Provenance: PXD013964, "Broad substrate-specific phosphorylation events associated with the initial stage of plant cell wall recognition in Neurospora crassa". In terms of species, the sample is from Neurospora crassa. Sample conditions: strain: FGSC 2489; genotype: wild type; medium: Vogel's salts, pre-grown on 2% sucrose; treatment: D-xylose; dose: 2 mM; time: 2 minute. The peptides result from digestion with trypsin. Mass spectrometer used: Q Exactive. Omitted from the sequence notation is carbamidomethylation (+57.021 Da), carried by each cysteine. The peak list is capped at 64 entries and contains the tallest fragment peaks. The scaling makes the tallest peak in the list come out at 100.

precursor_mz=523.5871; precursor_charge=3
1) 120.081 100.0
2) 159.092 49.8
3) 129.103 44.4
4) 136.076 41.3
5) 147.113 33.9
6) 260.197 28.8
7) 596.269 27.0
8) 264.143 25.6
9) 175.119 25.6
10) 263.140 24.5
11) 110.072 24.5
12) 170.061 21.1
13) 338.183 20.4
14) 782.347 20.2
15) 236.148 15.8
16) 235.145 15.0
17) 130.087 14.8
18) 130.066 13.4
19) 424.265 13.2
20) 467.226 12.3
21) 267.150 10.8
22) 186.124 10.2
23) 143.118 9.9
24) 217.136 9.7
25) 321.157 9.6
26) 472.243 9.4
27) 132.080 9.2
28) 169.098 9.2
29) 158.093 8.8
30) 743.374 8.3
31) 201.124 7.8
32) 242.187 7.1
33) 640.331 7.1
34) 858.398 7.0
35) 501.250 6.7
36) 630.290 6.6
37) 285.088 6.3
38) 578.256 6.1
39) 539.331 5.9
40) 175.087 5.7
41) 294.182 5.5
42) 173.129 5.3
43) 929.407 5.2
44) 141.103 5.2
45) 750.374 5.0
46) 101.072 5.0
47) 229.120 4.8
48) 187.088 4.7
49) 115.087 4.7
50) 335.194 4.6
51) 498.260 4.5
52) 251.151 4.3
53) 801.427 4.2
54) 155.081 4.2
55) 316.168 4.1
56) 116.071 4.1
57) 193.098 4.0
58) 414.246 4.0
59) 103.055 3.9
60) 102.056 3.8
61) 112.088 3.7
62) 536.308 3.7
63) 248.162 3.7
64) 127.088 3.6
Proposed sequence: IKDDPAFWEEYR
Match probability: 99%
PTMs: none
Calculated mass: 1567.7307 Da
Share of listed intensity explained: 44%
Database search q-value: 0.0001
Protein's organism: Neurospora crassa
Neutral mass: 1567.739 Da
Interpreted peaks: [(175.119, "y_1"), (338.183, "y_2"), (467.226, "y_3"), (596.269, "y_4"), (782.347, "y_5"), (242.187, "b_2"), (472.243, "b_4"), (640.331, "b_6"), (158.093, "y_1-NH3"), (321.157, "y_2-NH3"), (578.256, "y_4-H2O"), (141.103, "internal PA-CO"), (169.098, "internal PA"), (316.168, "internal PAF"), (102.056, "imm. E"), (112.088, "imm. R-NH3"), (120.081, "imm. F"), (136.076, "imm. Y"), (159.092, "imm. W")]